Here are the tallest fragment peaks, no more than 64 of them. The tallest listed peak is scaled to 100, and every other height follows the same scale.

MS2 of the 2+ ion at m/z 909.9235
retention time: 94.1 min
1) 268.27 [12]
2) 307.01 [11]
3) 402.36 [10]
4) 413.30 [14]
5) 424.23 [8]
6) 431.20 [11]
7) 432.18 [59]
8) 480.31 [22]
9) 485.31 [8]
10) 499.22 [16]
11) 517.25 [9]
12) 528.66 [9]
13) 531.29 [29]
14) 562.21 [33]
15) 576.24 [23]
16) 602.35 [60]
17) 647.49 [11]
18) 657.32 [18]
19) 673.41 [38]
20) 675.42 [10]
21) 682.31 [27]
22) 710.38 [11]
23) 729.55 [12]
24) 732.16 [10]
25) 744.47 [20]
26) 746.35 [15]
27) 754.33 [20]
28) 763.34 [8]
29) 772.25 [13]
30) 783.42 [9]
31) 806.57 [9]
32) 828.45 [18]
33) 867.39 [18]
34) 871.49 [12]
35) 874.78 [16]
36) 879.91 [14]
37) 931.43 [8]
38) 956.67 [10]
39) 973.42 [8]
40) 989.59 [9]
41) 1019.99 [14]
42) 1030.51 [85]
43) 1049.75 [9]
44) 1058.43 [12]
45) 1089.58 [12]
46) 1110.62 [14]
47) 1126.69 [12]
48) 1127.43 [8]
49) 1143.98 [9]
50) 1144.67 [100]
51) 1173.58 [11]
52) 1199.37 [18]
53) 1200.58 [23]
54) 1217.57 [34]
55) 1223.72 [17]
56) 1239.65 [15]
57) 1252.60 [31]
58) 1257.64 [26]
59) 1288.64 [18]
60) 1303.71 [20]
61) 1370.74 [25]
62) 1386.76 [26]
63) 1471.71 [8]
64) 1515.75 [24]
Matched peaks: 432.18 is y3 +QER, 531.29 is y4 +V, 602.35 is y5 +A, 673.41 is y6 +A, 744.47 is y7 +A, 973.42 is y10 +GGD, 1030.51 is y11 +G, 1144.67 is y12 +N, 1257.64 is y13 +L, 431.20 is b4, 562.21 is b5 +M, 675.42 is b6 +L, 1217.57 is b13, 1288.64 is b14 +A, 1515.75 is b16 +VQ, 1127.43 is y12-NH3, 1239.65 is y13-H2O, 413.30 is b4-H2O, 657.32 is b6-H2O, 828.45 is b8-H2O, 1058.43 is b11-NH3, 1200.58 is b13-NH3
Match: DDTVMLNGGGDAAAVQER 99%
Modified residues: none; Theoretical neutral mass: 1817.8214 Da; Error: +6.1 ppm; Matched intensity: 53%; Backbone bonds with an ion: 11 of 17

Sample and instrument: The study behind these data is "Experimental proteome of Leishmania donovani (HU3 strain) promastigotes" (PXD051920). Organism(s): Leishmania donovani. Digestion protease: trypsin. Data acquired on LTQ Orbitrap Velos. Fragments were measured at unit resolution, so match them within 0.5 m/z.